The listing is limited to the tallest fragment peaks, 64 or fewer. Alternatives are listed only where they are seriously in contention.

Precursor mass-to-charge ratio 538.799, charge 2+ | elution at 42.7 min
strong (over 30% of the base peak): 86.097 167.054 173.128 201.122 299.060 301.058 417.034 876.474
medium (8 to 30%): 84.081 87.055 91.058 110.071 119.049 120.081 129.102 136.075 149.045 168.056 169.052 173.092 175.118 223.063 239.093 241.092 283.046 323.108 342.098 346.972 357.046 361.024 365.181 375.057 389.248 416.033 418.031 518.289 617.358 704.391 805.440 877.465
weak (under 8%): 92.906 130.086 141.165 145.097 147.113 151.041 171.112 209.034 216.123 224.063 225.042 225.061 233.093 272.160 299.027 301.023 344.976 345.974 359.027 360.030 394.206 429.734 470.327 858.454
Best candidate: SLATSVETIR
Chance of being right: 0.99
Calculated monoisotopic mass: 1075.5873 Da
Matched intensity: 31%
Bonds covered: 7 of 9
Source protein: TonB-dependent receptor (NITMOv2_1614, A0A0K2GAR6)
Location: 397-406
Protein's organism: Nitrospira moscoviensis
Measured neutral mass: 1075.583 Da
Residues the ladder does not order: S1-L2, T8-I9
What each peak is: 173.128 a2; 201.122 b2; 86.097 immonium L/I; 876.474 y8; 175.118 y1; 805.440 y7; 704.391 y6; 617.358 y5; 518.289 y4; 389.248 y3; 272.160 b3; 429.734 y8-H2O²⁺

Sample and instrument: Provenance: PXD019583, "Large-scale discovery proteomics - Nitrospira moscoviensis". Sample source (organism): Nitrospira moscoviensis. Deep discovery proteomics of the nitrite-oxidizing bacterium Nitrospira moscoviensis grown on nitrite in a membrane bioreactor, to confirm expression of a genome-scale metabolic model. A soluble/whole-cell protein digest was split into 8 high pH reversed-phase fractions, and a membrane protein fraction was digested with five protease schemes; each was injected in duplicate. Conditions of this sample: run type: fraction series; strain: M-1; genome: NZ_CP011801.1; material: cells; medium: NOB mineral salts medium with nitrite; setting: membrane bioreactor, steady state; extract: soluble protein fraction, high pH reversed-phase fractionated; fraction: high pH fraction 8. The proteins had been digested by trypsin. Spectra from Q Exactive.